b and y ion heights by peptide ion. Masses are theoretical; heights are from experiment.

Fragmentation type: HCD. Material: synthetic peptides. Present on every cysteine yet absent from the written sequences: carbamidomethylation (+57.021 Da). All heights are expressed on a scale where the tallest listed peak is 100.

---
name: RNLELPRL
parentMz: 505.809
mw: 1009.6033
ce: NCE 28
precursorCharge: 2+
Mz: [626.362, 513.278, 440.262, 498.340, 854.509, 385.256, 740.466, 132.102, 271.151]
ab: [100, 90, 84, 62, 55, 20, 17, 15, 8]
ion: ["b5", "b4", "b7²⁺", "y4", "y7", "y3", "y6", "y1", "b2"]

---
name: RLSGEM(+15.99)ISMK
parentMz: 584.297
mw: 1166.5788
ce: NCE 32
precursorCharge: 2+
Mz: [147.113, 543.289, 278.153, 365.185, 690.324, 890.440, 445.724, 345.666, 1021.481, 803.408, 478.269]
ab: [100, 83, 67, 67, 67, 58, 50, 42, 42, 33, 8]
ion: ["y1", "b5", "y2", "y3", "b6", "b8", "b8²⁺", "b6²⁺", "b9", "b7", "y4"]

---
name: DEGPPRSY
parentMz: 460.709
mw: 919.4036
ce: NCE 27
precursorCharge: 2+
Mz: [676.341, 245.077, 522.267, 619.320, 310.164, 338.674, 302.098, 425.214, 182.081, 269.113, 652.305]
ab: [100, 33, 32, 27, 24, 12, 7, 6, 2, 1, 1]
ion: ["y6", "b2", "y4", "y5", "y5²⁺", "y6²⁺", "b3", "y3", "y1", "y2", "b6"]

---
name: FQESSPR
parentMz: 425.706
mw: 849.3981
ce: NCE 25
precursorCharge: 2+
Mz: [575.278, 276.134, 446.236, 272.172, 703.337, 175.119, 352.172, 359.204, 405.177]
ab: [100, 33, 25, 8, 8, 7, 4, 4, 2]
ion: ["y5", "b2", "y4", "y2", "y6", "y1", "y6²⁺", "y3", "b3"]

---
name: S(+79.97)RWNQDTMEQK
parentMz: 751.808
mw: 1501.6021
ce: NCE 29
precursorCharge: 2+
Mz: [275.171, 636.302, 751.329, 147.113, 668.309, 404.214, 535.254, 867.315, 1228.445, 968.362, 1179.510, 1099.403, 324.107]
ab: [100, 75, 74, 69, 64, 33, 32, 24, 24, 20, 13, 12, 9]
ion: ["y2", "y5", "y6", "y1", "y10²⁺", "y3", "y4", "b6", "b9", "b7", "y9", "b8", "b2"]

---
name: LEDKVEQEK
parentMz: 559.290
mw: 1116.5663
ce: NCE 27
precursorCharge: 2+
Mz: [438.227, 875.447, 502.748, 632.325, 243.134, 533.257, 147.113, 760.420, 971.468, 1004.490, 585.324, 358.161, 486.256, 842.425, 276.155, 404.214, 380.714]
ab: [100, 76, 46, 46, 42, 33, 19, 19, 19, 19, 17, 13, 12, 11, 9, 9, 8]
ion: ["y7²⁺", "y7", "y8²⁺", "y5", "b2", "y4", "y1", "y6", "b8", "y8", "b5", "b3", "b4", "b7", "y2", "y3", "y6²⁺"]

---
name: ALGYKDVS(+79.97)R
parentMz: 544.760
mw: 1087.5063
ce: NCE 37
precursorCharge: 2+
Mz: [185.128, 242.150, 648.335, 175.119, 405.213, 424.189, 747.404, 904.392]
ab: [100, 89, 23, 15, 5, 4, 4, 3]
ion: ["b2", "b3", "b6", "y1", "b4", "y6²⁺", "b7", "y7"]